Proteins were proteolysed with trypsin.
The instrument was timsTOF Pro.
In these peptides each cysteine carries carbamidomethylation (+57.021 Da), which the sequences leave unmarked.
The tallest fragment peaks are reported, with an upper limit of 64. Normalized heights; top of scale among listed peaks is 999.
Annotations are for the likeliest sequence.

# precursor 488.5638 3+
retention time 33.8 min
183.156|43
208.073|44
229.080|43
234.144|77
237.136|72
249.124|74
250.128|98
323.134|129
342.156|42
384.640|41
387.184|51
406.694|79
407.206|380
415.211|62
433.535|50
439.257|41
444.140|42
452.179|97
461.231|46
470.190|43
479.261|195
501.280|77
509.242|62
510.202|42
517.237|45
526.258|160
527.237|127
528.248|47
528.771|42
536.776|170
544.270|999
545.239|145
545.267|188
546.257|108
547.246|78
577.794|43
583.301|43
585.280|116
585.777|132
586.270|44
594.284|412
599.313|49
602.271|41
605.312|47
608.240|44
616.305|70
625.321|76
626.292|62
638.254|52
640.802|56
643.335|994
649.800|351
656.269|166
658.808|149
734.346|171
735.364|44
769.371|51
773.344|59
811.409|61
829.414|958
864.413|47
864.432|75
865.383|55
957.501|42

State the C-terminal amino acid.
R, arginine.

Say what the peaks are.
* 407.206 = y3 +TMR
* 544.270 = y4 +H
* 643.335 = y5 +V
* 829.414 = y6 +W
* 415.211 = y6++
* 957.501 = y7 +K
* 479.261 = y7++
* 536.776 = y8++ +D
* 594.284 = y9++ +D
* 658.808 = y10++ +E
* 526.258 = y4-H2O
* 527.237 = y4-NH3
* 625.321 = y5-H2O
* 811.409 = y6-H2O
* 406.694 = y6-NH3++
* 585.280 = y9-H2O++
* 585.777 = y9-NH3++
* 649.800 = y10-H2O++
* 249.124 = a2
* 237.136 = internal VH
* 545.239 = internal DDKW

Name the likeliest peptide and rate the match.
FEDDKWVHTMR (firm, 99%)